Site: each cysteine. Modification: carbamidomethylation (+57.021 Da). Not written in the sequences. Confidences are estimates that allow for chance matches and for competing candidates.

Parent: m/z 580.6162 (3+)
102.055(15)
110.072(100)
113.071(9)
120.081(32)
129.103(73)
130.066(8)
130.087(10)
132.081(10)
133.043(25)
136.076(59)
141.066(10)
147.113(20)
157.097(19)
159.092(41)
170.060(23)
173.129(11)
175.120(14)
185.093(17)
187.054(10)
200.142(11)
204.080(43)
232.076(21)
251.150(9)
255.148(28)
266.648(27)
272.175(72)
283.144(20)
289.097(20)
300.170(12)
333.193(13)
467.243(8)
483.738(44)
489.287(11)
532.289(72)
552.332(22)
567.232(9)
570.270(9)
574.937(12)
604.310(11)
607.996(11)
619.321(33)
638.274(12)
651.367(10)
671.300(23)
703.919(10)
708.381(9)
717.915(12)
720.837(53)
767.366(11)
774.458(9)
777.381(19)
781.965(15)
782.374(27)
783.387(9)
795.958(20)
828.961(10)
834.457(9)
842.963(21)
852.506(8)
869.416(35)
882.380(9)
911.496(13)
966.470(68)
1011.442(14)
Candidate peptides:
#1 WIVSDKEDYN(deam)GVWK [98%]
Modified residues: deamidation on N10; Elemental formula: C81H114N18O25; Share of listed intensity explained: 33%; Bond coverage: 10 of 13; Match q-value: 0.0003; Observed mass: 1738.827 Da
Ions assigned: 129.103 = y1-H2O, 272.175 = a2, 136.076 = imm Y, 720.837 = y12²⁺, 159.092 = imm W, 671.300 = y11²⁺, 147.113 = y1, 777.381 = y13²⁺, 102.055 = imm E, 1011.442 = y8, 333.193 = y2, 300.170 = b2, 574.937 = parent-NH3³⁺, 767.366 = y6, 489.287 = y4, 604.310 = y5, 130.087 = y1-NH3, 570.270 = y9²⁺

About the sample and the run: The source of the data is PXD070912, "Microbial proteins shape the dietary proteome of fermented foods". Experimental condition: material: tempeh; extract: SDS lysate, S-Trap tryptic peptides. Peptides were produced with trypsin as the protease. Spectra were acquired by HCD fragmentation; the instrument was Orbitrap Exploris 480.